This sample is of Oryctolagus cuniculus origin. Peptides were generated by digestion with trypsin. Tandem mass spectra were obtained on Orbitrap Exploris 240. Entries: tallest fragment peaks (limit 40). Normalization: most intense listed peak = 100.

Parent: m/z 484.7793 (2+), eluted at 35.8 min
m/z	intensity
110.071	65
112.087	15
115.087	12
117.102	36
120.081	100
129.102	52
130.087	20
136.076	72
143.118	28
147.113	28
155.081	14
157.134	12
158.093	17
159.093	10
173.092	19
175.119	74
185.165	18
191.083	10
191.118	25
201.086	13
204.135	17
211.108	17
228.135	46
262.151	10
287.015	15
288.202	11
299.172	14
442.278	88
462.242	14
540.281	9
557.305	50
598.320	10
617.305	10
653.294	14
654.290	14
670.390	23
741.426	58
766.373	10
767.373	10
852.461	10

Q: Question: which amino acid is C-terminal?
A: The residue is arginine (R).

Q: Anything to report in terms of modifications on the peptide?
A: Yes - deamidation on N5.

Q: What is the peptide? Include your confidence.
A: VQALN(deam)GPLR
Posterior probability: 99%

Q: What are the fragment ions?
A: 112.09 = immonium R-NH3; 158.09 = y1-NH3; 175.12 = y1; 211.11 = b2-NH3; 228.14 = b2; 288.20 = y2; 299.17 = b3; 442.28 = y4; 540.28 = y5-NH3; 557.31 = y5; 670.39 = y6; 741.43 = y7; 852.46 = y8-NH3

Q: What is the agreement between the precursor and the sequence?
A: Calculated m/z 484.7798 implies an error of -1.1 ppm.

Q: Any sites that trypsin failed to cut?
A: The peptide contains none.

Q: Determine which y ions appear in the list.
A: y1, y2, y4, y5, y6 and y7.